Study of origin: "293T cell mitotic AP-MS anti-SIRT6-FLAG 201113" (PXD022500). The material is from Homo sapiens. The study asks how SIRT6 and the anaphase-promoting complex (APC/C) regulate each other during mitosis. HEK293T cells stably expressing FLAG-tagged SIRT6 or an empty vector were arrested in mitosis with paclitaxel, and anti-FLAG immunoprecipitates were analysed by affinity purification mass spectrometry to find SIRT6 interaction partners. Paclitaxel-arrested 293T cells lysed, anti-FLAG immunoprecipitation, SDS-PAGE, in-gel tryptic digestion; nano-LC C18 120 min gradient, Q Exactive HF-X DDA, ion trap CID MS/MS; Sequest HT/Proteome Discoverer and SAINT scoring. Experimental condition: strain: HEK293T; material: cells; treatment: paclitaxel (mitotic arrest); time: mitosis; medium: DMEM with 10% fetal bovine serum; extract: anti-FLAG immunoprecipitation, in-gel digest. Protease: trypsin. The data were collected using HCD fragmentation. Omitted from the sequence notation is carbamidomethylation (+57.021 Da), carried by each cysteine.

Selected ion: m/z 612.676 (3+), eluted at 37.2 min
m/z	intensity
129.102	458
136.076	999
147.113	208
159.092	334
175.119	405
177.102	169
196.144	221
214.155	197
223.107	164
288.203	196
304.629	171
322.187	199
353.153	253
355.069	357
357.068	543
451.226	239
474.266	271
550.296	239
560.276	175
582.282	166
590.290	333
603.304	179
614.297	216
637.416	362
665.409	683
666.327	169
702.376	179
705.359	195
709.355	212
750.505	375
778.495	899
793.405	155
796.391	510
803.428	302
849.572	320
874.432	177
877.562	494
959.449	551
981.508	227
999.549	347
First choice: ALRPGGILVYSTCTLSK, probability 0.90
Formula: C81H138N22O24S; Explained intensity: 44%; Cleavages seen: 6 of 16; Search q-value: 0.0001; Organism: Homo sapiens; Measured neutral mass: 1835.006 Da
Assignments:
129.102	458	y1-H2O
136.076	999	immonium Y
147.113	208	y1
159.092	334	n/a
175.119	405	n/a
177.102	169	n/a
196.144	221	n/a
214.155	197	n/a
223.107	164	n/a
288.203	196	n/a
304.629	171	n/a
322.187	199	n/a
353.153	253	n/a
355.069	357	n/a
357.068	543	n/a
451.226	239	n/a
474.266	271	n/a
550.296	239	n/a
560.276	175	n/a
582.282	166	n/a
590.290	333	n/a
603.304	179	n/a
614.297	216	n/a
637.416	362	a7
665.409	683	b7
666.327	169	n/a
702.376	179	n/a
705.359	195	n/a
709.355	212	y6
750.505	375	n/a
778.495	899	b8
793.405	155	n/a
796.391	510	y7
803.428	302	n/a
849.572	320	a9
874.432	177	n/a
877.562	494	b9
959.449	551	y8
981.508	227	n/a
999.549	347	n/a